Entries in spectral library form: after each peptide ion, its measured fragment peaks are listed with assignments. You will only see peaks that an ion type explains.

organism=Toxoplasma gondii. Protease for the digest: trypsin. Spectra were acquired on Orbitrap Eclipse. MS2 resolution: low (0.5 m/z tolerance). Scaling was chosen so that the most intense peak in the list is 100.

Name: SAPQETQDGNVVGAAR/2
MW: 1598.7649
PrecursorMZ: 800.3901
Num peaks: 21
175.13 7 y(1)
246.13 5 y(2)
374.26 21 y(4)
473.37 13 y(5)
572.52 4 y(6)
596.34 4 b(6)-H2O
669.42 5 y(7)-NH3
686.51 6 y(7)
721.65 100 y(14)++
743.54 21 y(8)
744.52 5 y(8) 13C
858.56 22 y(9)
859.48 5 y(9) 13C
969.57 6 y(10)-NH3
986.69 14 y(10)
987.69 10 y(10) 13C
1087.67 31 y(11)
1088.71 12 y(11) 13C
1216.69 28 y(12)
1217.69 11 y(12) 13C
1344.86 7 y(13)
Certainty: 0.99

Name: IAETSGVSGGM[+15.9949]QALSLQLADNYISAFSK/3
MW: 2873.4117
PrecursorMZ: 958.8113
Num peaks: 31
120.07 14 F immonium
185.12 21 b(2)
234.13 13 y(2)
314.19 18 b(3)
381.27 26 y(3)
415.18 21 b(4)
452.29 18 y(4)
474.30 14 a(5)
539.38 60 y(5)
541.42 18 b(6)-H2O
559.35 13 b(6)
603.40 40 b(13)++
640.46 17 b(7)-H2O
652.46 20 y(6)
658.39 38 b(7)
694.64 14 b(15)-H2O++
815.59 18 y(7)
859.69 20 b(10)
929.47 25 y(8)
1044.75 46 y(9)
1045.65 23 y(9) 13C
1098.66 16 y(10)-NH3
1115.69 100 y(10)
1116.71 48 y(10) 13C
1205.65 20 b(13)
1228.71 49 y(11)
1229.74 27 y(11) 13C
1356.82 26 y(12)
1357.79 17 y(12) 13C
1556.95 27 y(14)
1557.96 13 y(14) 13C
Certainty: 0.99